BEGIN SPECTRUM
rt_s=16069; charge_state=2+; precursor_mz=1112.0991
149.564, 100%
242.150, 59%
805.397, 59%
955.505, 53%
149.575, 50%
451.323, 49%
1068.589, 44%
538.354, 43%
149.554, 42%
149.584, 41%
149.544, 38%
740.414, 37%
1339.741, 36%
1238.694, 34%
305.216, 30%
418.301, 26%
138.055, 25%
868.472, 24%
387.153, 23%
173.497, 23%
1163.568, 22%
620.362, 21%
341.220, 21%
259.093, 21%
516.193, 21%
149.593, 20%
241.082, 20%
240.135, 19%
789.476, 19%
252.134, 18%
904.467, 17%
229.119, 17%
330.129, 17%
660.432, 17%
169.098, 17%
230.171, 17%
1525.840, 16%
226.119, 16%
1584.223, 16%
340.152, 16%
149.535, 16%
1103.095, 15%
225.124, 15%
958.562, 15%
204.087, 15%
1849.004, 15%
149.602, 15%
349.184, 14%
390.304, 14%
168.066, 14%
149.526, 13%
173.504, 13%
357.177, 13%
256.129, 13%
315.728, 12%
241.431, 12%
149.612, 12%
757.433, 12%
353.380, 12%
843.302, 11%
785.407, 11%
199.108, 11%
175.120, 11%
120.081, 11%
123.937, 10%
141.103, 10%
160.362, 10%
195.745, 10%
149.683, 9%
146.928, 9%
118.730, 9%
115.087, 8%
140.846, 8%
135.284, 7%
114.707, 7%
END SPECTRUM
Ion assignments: 242.150 is b(2)+; 955.505 is y(6)+; 451.323 is y(1)+; 1068.589 is y(7)+; 538.354 is y(2)+; 740.414 is y(4)+; 1339.741 is y(10)+; 1238.694 is y(9)+; 305.216 is cleaved tag; 868.472 is y(5)+; 341.220 is b(3)+; 1525.840 is y(12)+; 1103.095 is precursor-H2O++; 225.124 is b(2)-NH3+; 357.177 is int(QVE); 785.407 is b(7)+
Top hit: LQVELDSVTGLLSQSDSK[TMTpro]
Confidence: probable, 90%
Chemical formula: C89[13C]7H164N22[15N]2O35; Matched intensity: 31%; Source protein: Myosin-9 (Myh9, Q8VDD5); Position in protein: 1278-1295; Observed mass: 2222.184 Da

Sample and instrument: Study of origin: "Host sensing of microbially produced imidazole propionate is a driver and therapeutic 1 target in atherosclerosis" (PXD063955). Organism(s): Mus musculus. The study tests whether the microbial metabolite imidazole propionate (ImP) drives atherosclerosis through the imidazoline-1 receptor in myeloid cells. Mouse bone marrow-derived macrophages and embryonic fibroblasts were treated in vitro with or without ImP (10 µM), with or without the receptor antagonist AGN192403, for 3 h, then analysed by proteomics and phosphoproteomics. Digest: trypsin. Peptides were fragmented with HCD and the spectra were recorded on Orbitrap Fusion.